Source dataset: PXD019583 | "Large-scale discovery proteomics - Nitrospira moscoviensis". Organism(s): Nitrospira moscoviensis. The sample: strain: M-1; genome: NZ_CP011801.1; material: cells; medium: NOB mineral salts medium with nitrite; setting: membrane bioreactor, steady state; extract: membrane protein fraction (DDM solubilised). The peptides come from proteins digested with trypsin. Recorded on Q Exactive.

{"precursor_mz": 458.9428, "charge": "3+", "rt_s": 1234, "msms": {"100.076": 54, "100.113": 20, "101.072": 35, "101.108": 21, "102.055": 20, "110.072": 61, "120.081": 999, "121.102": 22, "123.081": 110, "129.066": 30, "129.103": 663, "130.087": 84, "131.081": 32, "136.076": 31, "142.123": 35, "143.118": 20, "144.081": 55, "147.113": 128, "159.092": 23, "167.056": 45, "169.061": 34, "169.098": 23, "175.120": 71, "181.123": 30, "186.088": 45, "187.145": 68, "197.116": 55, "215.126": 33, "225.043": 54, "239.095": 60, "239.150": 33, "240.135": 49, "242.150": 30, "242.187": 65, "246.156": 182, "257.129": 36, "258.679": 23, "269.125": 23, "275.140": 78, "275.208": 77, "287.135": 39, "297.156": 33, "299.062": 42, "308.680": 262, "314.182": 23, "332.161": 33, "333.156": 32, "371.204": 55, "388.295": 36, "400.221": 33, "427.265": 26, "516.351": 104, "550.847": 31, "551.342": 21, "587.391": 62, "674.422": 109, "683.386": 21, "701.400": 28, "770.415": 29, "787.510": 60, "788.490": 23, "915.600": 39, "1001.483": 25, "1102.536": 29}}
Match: (fo)-VFGQKLSAGALKK - 85%
Mods: formylation on the N-terminus
Molecular formula: C63H107N17O17
Calculated mass: 1373.8031 Da
Precursor mass error: +2.5 ppm
Share of listed intensity explained: 64%
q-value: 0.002
Residues the ladder does not order: V1-F2, G9-A10
Assigned peaks:
147.113	y1
275.208	y2
388.295	y3
516.351	y5
258.679	y5++
587.391	y6
674.422	y7
787.510	y8
915.600	y9
550.847	y11++
275.140	b2
332.161	b3
701.400	b6
129.103	y1-H2O
130.087	y1-NH3
257.129	b2-H2O
683.386	b6-H2O
770.415	b7-H2O
100.076	a1
129.066	int(AG)
186.088	int(GQ)
242.150	int(GAL)
242.187	int(KL)
287.135	int(SAGA)
314.182	int(GQK)
333.156	int(FGQ)
427.265	int(GQKL)
101.072	imm. Q
101.108	imm. K
120.081	imm. F